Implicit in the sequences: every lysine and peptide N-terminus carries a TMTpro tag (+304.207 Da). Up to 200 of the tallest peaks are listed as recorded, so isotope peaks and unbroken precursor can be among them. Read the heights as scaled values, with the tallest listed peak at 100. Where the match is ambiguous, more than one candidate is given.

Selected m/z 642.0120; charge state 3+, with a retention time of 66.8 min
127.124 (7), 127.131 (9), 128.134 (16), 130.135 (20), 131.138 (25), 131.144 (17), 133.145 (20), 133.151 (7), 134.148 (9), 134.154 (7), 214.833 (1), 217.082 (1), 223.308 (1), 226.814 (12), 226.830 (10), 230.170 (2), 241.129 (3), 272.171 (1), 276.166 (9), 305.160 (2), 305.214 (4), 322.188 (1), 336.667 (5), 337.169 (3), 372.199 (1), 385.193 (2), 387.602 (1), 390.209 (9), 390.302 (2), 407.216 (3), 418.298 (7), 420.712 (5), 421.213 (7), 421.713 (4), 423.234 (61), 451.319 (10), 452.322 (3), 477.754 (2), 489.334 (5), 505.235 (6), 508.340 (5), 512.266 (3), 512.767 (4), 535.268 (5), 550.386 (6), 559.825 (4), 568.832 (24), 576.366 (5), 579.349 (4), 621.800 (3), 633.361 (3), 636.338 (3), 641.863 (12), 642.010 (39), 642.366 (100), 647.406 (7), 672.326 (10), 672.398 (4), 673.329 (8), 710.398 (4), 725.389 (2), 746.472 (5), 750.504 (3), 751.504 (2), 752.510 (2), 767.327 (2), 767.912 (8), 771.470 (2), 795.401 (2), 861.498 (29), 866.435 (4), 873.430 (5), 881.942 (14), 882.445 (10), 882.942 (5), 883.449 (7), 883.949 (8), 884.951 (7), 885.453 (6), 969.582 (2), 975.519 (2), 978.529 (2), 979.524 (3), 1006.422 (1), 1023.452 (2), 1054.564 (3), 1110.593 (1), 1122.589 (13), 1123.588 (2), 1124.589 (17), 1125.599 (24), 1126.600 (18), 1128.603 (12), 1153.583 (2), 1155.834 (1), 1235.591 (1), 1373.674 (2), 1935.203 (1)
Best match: VREVLQQFDDQSR 90%
Mods: only the fixed ones
Elemental formula: C76[13C]7H135N23[15N]2O27
Monoisotopic mass: 1923.0135 Da
Cleavages seen: 5 of 12
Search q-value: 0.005
Measured neutral mass: 1923.014 Da
Identified fragments:
ion	m/z
y3	390.209
y4	505.235
y6	767.327
y8	1023.452
y10	1235.591
b7++	579.349
b9++	710.398
b10++	767.912
y3-H2O	372.199
y8-NH3	1006.422
b3-NH3	672.398
b4-NH3	771.470
prec-NH3+++	636.338
prec+++	642.010
whole tag	305.214
reporter ion	127.124
reporter ion	127.131
reporter ion	128.134
reporter ion	130.135
reporter ion	131.138
reporter ion	131.144
reporter ion	133.145
reporter ion	133.151
reporter ion	134.148
reporter ion	134.154
Looks chimeric with: LASAVDTRF (2+, m/z 642.37): y2 322.188, y3 423.234, b2 489.334, b3 576.366, b4 647.406, b5 746.472, y7 795.401, b6 861.498, y8 866.435

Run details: The digesting enzyme was trypsin. The measurements were made on Orbitrap Fusion Lumos.